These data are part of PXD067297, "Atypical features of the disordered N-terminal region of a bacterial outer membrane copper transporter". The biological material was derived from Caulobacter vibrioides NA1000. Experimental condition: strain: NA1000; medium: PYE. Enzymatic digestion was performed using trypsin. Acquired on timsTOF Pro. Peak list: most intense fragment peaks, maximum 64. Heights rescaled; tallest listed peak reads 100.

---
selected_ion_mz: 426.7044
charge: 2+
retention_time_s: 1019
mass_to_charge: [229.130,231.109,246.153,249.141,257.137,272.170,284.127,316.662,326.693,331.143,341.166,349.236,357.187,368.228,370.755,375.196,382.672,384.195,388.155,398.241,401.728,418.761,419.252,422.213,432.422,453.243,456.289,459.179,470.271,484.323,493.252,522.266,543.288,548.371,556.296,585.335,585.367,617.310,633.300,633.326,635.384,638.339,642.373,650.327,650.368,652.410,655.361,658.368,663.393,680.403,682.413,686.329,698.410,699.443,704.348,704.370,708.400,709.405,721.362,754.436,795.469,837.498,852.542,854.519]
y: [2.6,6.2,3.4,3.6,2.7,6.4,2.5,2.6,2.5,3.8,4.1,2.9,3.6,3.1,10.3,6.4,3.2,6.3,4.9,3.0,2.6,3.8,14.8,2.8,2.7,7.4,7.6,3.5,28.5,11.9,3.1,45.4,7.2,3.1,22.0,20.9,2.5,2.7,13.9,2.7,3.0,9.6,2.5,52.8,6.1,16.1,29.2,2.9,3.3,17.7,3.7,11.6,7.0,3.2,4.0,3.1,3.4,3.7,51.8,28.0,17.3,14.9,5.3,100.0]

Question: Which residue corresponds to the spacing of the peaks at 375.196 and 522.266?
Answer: The two peaks differ by 147.070; this matches phenylalanine (F), residue mass 147.068.

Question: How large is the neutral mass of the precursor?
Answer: 851.394 Da, where the mass equals 2 times (m/z − 1.00728).

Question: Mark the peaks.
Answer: 246.153 y2 +AR; 375.196 y3 +E; 522.266 y4 +F; 650.327 y5 +Q; 721.362 y6 +A; 331.143 b3 +MAQ; 229.130 y2-NH3; 357.187 y3-H2O; 633.300 y5-NH3; 316.662 y5-H2O²⁺

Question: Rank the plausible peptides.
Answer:
  MAQFEAR 99%